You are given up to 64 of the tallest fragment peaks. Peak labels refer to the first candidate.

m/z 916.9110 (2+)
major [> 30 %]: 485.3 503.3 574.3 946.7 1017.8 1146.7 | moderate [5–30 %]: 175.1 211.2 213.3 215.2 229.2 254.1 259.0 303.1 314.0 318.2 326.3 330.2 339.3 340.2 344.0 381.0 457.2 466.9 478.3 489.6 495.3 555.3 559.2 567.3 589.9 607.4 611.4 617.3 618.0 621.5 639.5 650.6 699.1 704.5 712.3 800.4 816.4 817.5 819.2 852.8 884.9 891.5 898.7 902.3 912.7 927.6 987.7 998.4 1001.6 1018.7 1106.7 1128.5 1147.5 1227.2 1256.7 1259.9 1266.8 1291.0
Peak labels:
| m/z | ion |
|---|---|
| 175.1 | y1 |
| 617.3 | y6 |
| 704.5 | y7 |
| 946.7 | y9 |
| 1017.8 | y10 |
| 1146.7 | y11 |
| 1259.9 | y12 |
| 259.0 | b2 |
| 503.3 | b4 |
| 574.3 | b5 |
| 816.4 | b7 |
| 229.2 | y2-17 |
| 485.3 | b4-18 |
| 998.4 | b9-18 |
| 1018.7 | y10 13C |
Call: (fo)-ETEDALEAEISGENAAR
Match confidence: 90%
PTMs: formylation on the N-terminus | Elemental formula: C73H117N21O34 | Mass error: +0.1 ppm | Matched intensity: 39% | Bonds covered: 9 of 16 | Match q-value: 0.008 | From protein: Jag-related protein (DR_0246, Q9RXR1) | Neutral mass: 1831.807 Da | Order taken from the database: E1-T2, E3-D4, E9-I10, G12-A16

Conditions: Digest: trypsin. Fragmentation = HCD. Fragments were measured at unit resolution, so match them within 0.5 m/z.